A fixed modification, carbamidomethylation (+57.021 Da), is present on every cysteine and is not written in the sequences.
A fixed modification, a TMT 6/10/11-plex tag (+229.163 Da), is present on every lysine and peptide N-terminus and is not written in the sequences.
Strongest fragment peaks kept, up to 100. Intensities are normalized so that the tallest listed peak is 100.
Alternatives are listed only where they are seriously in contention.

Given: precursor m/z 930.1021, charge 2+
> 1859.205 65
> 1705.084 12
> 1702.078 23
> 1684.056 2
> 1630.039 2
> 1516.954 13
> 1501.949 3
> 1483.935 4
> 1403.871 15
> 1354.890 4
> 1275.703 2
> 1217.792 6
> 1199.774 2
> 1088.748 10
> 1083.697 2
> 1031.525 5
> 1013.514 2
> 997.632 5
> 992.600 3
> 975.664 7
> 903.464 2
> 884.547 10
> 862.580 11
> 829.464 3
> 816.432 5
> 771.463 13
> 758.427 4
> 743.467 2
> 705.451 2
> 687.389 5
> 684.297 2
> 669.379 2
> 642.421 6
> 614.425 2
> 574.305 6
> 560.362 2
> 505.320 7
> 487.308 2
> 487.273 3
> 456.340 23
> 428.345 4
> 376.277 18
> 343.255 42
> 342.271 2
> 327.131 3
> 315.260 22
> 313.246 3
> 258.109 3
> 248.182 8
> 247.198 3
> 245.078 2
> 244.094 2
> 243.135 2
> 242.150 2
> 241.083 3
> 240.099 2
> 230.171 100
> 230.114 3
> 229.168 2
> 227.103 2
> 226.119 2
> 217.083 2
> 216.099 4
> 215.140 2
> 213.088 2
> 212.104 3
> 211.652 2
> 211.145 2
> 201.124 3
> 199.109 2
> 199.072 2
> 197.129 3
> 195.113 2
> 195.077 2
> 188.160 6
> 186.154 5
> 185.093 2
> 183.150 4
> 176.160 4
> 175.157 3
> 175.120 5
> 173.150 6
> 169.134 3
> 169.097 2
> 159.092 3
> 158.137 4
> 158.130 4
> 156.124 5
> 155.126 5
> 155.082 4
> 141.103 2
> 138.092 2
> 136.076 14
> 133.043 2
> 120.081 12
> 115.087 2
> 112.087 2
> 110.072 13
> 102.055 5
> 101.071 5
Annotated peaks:
m/z 376.28: y1 +K
m/z 505.32: y2 +E
m/z 862.58: y3 +K
m/z 975.66: y4 +I
m/z 1088.75: y5 +L
m/z 1217.79: y6 +E
m/z 1403.87: y7 +W
m/z 1516.95: y8 +I
m/z 343.26: b1 +I
m/z 456.34: b2 +I
m/z 642.42: b3 +W
m/z 771.46: b4 +E
m/z 884.55: b5 +L
m/z 997.63: b6 +I
m/z 1354.89: b7 +K
m/z 1483.94: b8 +E
m/z 487.31: y2-H2O
m/z 1199.77: y6-H2O
m/z 315.26: a1
m/z 428.35: a2
m/z 614.43: a3
m/z 743.47: a4
m/z 1859.21: p
m/z 102.06: imm(E)
m/z 159.09: imm(W)
m/z 230.17: tag ion
Candidate: IIWELIKEK (high)
Molecular formula: C81[13C]12H154N15[15N]3O20
Monoisotopic mass: 1858.1900 Da
Matched intensity: 59%
Bonds covered: 8 of 8
From protein: Isocitrate dehydrogenase [NADP] cytoplasmic (IDH1, O75874)
Taxon: Homo sapiens
Measured neutral mass: 1858.190 Da
Order taken from the database: none

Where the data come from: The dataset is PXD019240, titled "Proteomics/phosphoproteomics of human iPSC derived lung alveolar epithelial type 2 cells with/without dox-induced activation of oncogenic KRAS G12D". The sample material stems from Homo sapiens. Conditions of this sample: strain: iPSC line with NKX2-1 GFP and SFTPC tdTomato reporters; material: iPSC-derived alveolar epithelial type 2 cells; genotype: doxycycline-inducible KRAS G12D in AAVS1; extract: whole proteome; tmt mix: doxycycline vs vehicle. Cleavage enzyme: trypsin. MS instrument: Q Exactive HF-X. Multiply charged fragments may be listed at their singly charged m/z, since the data were charge-deconvoluted.